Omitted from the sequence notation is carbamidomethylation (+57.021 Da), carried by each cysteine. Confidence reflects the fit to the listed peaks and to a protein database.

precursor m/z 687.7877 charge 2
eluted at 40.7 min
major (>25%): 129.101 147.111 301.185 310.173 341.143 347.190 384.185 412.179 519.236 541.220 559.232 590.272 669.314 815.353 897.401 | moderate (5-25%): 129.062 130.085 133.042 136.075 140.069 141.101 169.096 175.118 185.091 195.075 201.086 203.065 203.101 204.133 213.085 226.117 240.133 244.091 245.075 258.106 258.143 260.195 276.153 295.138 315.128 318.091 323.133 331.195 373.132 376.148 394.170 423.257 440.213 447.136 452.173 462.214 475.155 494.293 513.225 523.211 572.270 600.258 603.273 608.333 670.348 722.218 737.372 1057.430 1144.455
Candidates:
1) ETSCCENALYK, firm
Precursor error: +1.2 ppm
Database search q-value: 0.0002
Stretches of unproven order: E1-T2
Fragment matches: y(1)-H2O at 129.10, y(1)-NH3 at 130.09, imm. C(cam) at 133.04, imm. Y at 136.08, y(1) at 147.11, a(2) at 203.10, b(2)-H2O at 213.09, y(2) at 310.17, int ENA at 315.13, y(3) at 423.26, int CENA at 475.16, y(4) at 494.29, y(5) at 608.33, y(6) at 737.37, y(7) at 897.40, y(8) at 1057.43, y(9) at 1144.46

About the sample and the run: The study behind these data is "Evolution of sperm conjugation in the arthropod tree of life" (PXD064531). The sample: organism: Cuerna striata; material: spermatostyles (pooled from several males); extract: SDS-PAGE gel slice, in-gel tryptic digest; fraction: gel slice 4. Enzymatic digestion was performed using trypsin. Instrument = Orbitrap Fusion Lumos.